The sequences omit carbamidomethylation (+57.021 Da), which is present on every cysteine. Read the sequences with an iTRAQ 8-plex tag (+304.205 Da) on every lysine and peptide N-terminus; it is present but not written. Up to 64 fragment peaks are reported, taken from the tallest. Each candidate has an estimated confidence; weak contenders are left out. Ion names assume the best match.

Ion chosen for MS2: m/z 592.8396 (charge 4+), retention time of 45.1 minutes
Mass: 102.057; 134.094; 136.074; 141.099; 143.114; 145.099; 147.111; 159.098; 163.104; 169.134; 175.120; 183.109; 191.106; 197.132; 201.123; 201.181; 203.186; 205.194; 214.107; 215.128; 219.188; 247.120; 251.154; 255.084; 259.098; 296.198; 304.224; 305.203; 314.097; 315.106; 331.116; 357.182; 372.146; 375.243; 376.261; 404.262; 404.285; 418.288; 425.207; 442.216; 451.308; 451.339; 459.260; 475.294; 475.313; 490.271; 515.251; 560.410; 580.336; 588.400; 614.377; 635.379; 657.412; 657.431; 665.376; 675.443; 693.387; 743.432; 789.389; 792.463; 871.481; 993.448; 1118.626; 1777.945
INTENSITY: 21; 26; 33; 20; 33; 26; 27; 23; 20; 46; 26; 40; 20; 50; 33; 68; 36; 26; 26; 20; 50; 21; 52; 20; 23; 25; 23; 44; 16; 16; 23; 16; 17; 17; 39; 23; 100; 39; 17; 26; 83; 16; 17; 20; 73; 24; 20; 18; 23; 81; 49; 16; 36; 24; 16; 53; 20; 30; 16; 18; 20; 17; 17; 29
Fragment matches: 614.377 y2 +YK, 743.432 y3 +E, 404.285 b1 +V, 475.313 b2 +A, 588.400 b3 +I, 675.443 b4 +S, 1118.626 b8, 657.431 b4-H2O, 560.410 a3, 296.198 PVV internal, 136.074 imm. Y
Suggested sequence: VAISLSNELPVVVEYK 90%
Modified residues: only the fixed ones | Chemical formula: C95[13C]14H182N24[15N]2O31 | Mass error: -24.5 ppm | Explained intensity: 26% | Protein: DNA sliding clamp PCNA (Ahy_A01g004467, A0A445EW63) | Species: Arachis hypogaea | Precursor neutral mass: 2367.329 Da

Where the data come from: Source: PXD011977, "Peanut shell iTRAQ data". The analysed material came from Arachis hypogaea. Protease: trypsin. Spectra were acquired on TripleTOF 5600.